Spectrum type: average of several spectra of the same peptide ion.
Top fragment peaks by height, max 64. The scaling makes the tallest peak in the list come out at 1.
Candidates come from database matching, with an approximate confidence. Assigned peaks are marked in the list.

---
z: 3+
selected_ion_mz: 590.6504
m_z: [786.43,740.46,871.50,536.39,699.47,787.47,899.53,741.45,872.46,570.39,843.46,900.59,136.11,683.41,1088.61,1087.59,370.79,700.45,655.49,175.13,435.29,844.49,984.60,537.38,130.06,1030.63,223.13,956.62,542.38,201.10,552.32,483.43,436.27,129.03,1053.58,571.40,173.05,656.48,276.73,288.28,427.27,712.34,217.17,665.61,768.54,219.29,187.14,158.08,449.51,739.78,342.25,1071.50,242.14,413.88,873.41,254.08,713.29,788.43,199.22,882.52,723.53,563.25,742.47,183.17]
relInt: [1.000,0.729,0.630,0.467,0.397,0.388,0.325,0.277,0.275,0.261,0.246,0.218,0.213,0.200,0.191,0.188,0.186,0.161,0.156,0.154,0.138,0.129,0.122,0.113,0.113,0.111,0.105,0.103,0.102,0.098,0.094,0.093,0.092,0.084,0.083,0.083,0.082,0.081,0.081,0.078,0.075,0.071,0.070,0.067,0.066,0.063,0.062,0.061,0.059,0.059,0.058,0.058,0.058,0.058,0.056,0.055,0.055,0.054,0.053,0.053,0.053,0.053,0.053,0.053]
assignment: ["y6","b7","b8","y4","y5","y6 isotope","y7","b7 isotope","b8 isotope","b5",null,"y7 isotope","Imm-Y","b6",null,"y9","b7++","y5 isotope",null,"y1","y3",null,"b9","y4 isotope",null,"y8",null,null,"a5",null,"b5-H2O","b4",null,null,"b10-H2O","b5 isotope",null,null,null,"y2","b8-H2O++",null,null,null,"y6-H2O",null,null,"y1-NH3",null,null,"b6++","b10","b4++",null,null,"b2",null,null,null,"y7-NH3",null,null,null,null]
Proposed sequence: RPTQSIGMLSYTFLR
Estimated confidence: very high
Modified residues: none
Chemical formula: C79H128N22O22S
Explained intensity: 75%
Bond coverage: 12 of 14

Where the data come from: Sample from Zea mays. Fragmentation used: HCD. Fragment masses are of low resolution, good to about 0.5 m/z.